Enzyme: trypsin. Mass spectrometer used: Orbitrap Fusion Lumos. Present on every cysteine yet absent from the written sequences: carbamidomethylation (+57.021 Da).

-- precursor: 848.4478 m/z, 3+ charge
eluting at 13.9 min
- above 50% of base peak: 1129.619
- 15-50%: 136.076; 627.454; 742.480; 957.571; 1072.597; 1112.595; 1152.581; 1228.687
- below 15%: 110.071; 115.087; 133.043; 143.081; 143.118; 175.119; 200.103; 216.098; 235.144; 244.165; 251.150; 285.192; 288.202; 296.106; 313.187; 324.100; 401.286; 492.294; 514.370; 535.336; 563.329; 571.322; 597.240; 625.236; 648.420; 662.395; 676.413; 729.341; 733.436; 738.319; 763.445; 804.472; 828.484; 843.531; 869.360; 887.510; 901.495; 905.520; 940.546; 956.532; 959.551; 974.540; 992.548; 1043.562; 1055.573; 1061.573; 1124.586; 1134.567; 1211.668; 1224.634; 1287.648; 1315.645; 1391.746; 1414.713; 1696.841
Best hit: AAGIIHLGATSCYVGDNTDLIILR
Est. probability: 0.99
Runners-up: none
Mods: only the fixed ones | Formula: C111H183N31O35S | Calculated monoisotopic mass: 2542.3214 Da | Cleavages seen: 21 of 23 | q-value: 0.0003 | Neutral mass: 2542.322 Da | Order not fixed by the main ion series: I5-H6
Fragment ions: y10 = 1129.619; imm(Y) = 136.076; y5 = 627.454; y11 = 1228.687; y8 = 957.571; y10-NH3 = 1112.595; y9 = 1072.597; y6 = 742.480; b12 = 1152.581; b7 = 676.413; y3 = 401.286; b9 = 804.472; b6 = 563.329; y1 = 175.119; y7 = 843.531; b13 = 1315.645; y4 = 514.370; b11-H2O = 974.540; b10 = 905.520; b12-H2O = 1134.567; imm(C(cam)) = 133.043; y2 = 288.202; b8 = 733.436; a4 = 285.192; y12 = 1391.746; b4 = 313.187; y8-NH3 = 940.546; b11 = 992.548; a13 = 1287.648; b2 = 143.081; b10-H2O = 887.510; a2 = 115.087; internal IH = 251.150; b14 = 1414.713; internal CY-CO = 296.106; a6 = 535.336; y11-NH3 = 1211.668; a7 = 648.420; a12 = 1124.586; imm(H) = 110.071; y9-NH3 = 1055.573; b3 = 200.103; internal NT = 216.098; internal CY = 324.100